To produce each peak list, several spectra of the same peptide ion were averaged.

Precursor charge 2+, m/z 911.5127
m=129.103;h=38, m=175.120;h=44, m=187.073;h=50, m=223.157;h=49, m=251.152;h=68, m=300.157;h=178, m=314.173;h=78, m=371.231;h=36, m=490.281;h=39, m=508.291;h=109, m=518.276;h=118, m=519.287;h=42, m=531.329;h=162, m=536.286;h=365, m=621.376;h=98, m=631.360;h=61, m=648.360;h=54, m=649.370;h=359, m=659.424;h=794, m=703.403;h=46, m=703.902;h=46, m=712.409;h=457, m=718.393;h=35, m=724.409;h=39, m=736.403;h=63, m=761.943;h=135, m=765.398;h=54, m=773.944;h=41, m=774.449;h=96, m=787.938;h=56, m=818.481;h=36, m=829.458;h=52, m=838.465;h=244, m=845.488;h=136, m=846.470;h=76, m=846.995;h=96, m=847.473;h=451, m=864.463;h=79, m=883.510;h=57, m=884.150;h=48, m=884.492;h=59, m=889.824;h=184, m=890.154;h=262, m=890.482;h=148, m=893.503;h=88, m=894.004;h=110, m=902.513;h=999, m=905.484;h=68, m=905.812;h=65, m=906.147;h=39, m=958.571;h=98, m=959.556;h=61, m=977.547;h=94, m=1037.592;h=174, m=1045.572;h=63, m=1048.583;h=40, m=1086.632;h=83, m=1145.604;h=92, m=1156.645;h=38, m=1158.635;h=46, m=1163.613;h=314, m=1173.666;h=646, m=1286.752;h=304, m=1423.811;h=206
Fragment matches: 129.103: y1-H2O; 187.073: b2; 223.157: internal HI-CO; 251.152: internal HI; 300.157: b3; 508.291: a5; 518.276: b5-H2O; 519.287: b5-H2O M+1; 531.329: y4; 536.286: b5; 621.376: a6; 631.360: b6-H2O; 649.370: b6; 659.424: y5; 703.403: y12-H2O++; 703.902: y12-NH3++; 712.409: y12++; 718.393: b7-H2O; 724.409: b13++; 736.403: b7; 761.943: y13++; 773.944: b14++; 774.449: y6; 818.481: y14++; 829.458: b15-H2O++; 838.465: b15++; 845.488: y7; 846.995: y15++; 864.463: b8; 902.513: parent-H2O++; 958.571: y8; 977.547: b9; 1048.583: b10; 1086.632: y9; 1145.604: b11-H2O; 1156.645: y10-NH3; 1163.613: b11; 1173.666: y10; 1286.752: y11; 1423.811: y12
Match: EGLVHISQIADKRVEK (0.99)
Modified residues: none; Chemical formula: C79H136N24O25; Calculated monoisotopic mass: 1821.0108 Da; Share of listed intensity explained: 75%; Backbone bonds with an ion: 15 of 15; Source protein: Polyribonucleotide nucleotidyltransferase (pnp, P05055); Location: 646-661; Organism: Escherichia coli; Stretches of unproven order: none

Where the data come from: Taxonomy: Escherichia coli. Precursors were fragmented using HCD.